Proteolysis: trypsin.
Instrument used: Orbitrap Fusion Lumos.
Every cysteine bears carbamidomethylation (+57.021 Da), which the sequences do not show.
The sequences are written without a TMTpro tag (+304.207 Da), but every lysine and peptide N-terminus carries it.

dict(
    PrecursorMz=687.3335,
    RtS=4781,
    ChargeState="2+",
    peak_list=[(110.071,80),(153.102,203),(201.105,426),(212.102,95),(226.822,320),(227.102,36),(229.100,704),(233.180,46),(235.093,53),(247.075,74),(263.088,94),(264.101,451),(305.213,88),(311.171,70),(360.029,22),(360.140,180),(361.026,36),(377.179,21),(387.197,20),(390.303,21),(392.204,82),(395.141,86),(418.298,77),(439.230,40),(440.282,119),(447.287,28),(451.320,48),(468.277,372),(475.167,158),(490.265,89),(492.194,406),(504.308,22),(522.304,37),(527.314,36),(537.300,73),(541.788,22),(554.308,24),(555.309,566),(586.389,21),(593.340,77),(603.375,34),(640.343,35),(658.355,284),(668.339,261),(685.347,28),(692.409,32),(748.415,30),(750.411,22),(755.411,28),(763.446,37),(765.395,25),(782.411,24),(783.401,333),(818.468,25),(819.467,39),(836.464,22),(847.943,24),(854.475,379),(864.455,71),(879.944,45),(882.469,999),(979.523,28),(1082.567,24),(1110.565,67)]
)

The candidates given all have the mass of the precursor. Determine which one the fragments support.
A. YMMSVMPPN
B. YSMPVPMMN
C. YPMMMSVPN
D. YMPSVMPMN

Candidate B, YSMPVPMMN. Matches among the b and y ions: 1 for A, 9 for B, 1 for C and 6 for D.

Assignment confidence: 0.99
Peak identities:
mz,ion
882.469,b5
229.100,internal-MP
555.309,b2
264.101,y2
201.105,internal-MP-CO
492.194,y4
854.475,a5
468.277,b1
783.401,b4
658.355,a3
668.339,b3-H2O
360.140,internal-PMM
475.167,y4-NH3
440.282,a1
263.088,internal-MM
305.213,whole tag
395.141,y3
247.075,y2-NH3
537.300,b2-H2O
864.455,b5-H2O
1110.565,b7
235.093,internal-MM-CO
527.314,a2
755.411,a4
979.523,b6
765.395,b4-H2O
1082.567,a7